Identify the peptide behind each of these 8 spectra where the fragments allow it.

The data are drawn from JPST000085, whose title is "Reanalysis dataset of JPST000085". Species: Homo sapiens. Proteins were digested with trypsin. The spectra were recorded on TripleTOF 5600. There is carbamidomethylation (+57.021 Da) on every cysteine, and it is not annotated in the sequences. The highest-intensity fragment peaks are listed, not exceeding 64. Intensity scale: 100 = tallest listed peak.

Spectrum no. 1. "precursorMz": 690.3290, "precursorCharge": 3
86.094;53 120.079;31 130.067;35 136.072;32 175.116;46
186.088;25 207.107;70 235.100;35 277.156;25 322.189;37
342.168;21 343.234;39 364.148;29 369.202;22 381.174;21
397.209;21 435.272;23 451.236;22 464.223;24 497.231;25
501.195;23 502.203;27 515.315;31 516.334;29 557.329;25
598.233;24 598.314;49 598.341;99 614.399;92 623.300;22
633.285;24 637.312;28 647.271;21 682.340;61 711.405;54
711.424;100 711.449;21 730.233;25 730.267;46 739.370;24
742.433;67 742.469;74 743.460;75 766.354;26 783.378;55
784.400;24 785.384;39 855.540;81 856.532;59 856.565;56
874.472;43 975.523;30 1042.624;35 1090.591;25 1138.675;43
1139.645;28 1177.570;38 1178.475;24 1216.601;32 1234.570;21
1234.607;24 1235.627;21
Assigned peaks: none made
Likeliest peptide: none found

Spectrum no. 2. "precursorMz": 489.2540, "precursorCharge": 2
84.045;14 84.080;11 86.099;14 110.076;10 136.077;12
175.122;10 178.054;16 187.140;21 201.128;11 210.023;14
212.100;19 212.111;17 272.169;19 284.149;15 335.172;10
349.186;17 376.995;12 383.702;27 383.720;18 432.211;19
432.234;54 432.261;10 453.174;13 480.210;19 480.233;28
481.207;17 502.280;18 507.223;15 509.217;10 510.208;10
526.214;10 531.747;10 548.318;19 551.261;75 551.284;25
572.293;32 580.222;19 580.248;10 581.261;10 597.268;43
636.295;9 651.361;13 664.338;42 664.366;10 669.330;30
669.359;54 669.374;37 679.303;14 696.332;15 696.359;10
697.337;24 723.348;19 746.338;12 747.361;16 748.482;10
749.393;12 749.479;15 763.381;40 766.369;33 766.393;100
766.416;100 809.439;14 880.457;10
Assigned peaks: y1+ at 175.122, b3+ at 212.100, y5++ at 335.172, internal-GPPP at 349.186, y6++ at 383.702, y7++ at 432.234, y4+ at 572.293, y5+ at 669.359, y6+ at 766.393
Likeliest peptide: GGPPPPNWR
Estimated confidence: 55%
Other contenders: anything else (prob. 45%)

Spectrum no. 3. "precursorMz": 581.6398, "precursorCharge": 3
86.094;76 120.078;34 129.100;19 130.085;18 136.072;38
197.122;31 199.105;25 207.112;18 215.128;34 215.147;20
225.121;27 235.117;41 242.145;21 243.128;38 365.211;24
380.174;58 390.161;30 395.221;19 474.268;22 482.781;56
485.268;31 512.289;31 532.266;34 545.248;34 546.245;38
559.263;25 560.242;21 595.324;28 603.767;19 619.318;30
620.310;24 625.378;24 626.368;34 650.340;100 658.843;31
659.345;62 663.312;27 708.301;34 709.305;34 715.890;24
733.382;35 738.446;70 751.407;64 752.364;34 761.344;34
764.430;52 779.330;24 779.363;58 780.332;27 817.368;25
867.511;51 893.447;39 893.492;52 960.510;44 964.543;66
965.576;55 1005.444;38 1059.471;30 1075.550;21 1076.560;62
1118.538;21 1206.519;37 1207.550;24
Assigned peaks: none made
Likeliest peptide: no confident match

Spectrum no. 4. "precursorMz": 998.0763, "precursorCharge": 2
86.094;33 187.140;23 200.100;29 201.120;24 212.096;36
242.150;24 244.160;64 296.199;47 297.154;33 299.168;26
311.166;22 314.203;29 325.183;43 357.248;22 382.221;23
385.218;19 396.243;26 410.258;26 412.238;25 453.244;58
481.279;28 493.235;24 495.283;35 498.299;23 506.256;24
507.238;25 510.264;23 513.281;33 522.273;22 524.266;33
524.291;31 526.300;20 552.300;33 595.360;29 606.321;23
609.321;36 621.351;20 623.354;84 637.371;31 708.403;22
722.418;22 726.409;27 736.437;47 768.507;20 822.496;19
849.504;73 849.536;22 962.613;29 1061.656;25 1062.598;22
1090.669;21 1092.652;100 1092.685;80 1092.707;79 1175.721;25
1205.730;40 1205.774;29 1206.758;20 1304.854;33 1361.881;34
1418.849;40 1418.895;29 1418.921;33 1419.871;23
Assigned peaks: none made
Likeliest peptide: unknown

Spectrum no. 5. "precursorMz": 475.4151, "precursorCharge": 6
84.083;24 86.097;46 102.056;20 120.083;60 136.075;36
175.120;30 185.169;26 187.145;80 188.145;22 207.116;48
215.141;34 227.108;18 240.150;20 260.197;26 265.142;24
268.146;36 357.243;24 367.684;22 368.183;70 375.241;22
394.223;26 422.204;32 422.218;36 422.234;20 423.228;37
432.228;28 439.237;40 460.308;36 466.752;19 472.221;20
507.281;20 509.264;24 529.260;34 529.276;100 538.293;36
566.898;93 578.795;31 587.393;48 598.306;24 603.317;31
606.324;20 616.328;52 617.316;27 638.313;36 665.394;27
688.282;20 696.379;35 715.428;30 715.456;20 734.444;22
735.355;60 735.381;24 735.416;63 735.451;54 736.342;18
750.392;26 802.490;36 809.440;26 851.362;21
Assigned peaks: none made
Likeliest peptide: no peptide assigned

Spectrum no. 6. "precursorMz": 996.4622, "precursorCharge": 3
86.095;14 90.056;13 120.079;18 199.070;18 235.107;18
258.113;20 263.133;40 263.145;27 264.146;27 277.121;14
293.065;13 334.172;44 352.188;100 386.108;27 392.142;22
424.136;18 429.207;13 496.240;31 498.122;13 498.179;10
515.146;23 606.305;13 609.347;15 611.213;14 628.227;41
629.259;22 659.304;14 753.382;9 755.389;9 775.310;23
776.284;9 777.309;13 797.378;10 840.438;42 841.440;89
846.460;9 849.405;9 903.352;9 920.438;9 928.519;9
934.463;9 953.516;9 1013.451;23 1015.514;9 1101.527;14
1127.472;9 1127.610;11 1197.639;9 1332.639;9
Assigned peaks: none made
Likeliest peptide: none found

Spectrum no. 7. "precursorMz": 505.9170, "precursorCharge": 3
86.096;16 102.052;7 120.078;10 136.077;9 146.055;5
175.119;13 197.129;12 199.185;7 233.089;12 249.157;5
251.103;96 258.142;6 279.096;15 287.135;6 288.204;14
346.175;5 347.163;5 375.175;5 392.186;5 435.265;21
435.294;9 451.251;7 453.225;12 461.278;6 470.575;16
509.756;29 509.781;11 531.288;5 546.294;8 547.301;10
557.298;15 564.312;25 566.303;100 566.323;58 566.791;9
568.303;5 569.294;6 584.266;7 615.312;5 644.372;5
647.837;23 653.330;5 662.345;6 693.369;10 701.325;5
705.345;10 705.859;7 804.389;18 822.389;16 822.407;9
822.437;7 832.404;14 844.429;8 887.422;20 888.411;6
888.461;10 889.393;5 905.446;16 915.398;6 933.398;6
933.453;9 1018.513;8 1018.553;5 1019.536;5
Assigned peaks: none made
Likeliest peptide: unknown

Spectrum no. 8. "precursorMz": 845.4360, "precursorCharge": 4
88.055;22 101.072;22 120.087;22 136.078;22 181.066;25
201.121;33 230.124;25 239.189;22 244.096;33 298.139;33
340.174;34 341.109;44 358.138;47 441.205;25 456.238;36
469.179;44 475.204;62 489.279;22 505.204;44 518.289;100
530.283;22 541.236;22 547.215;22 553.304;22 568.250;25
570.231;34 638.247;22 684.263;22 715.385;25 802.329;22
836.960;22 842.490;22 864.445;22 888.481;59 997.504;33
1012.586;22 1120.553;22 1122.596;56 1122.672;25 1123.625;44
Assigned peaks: none made
Likeliest peptide: not identified